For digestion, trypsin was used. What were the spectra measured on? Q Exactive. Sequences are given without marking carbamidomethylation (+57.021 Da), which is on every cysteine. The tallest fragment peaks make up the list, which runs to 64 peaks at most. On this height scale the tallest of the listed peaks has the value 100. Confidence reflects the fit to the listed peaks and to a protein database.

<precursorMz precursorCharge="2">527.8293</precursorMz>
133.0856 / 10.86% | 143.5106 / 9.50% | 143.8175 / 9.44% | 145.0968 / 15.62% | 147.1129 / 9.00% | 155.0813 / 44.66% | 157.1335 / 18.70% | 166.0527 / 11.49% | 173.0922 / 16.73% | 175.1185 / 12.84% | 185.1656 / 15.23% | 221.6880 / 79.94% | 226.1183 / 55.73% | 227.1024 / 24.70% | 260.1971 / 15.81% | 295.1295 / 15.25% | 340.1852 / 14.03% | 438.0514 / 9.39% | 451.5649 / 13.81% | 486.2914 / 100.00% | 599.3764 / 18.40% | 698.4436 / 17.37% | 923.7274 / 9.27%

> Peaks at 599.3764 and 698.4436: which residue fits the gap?
It works out to 99.0672, which fits valine (V) (residue mass 99.0684).

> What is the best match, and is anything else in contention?
ATALVLPQ[Deamidated]LK (98%)

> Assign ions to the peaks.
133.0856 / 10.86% ? | 143.5106 / 9.50% ? | 143.8175 / 9.44% ? | 145.0968 / 15.62% a2 | 147.1129 / 9.00% y1 | 155.0813 / 44.66% b2-H2O | 157.1335 / 18.70% ? | 166.0527 / 11.49% ? | 173.0922 / 16.73% b2 | 175.1185 / 12.84% ? | 185.1656 / 15.23% ? | 221.6880 / 79.94% ? | 226.1183 / 55.73% b3-H2O | 227.1024 / 24.70% int PQ[Deamidated] | 260.1971 / 15.81% y2 | 295.1295 / 15.25% ? | 340.1852 / 14.03% int LPQ[Deamidated] | 438.0514 / 9.39% ? | 451.5649 / 13.81% ? | 486.2914 / 100.00% y4 | 599.3764 / 18.40% y5 | 698.4436 / 17.37% y6 | 923.7274 / 9.27% ?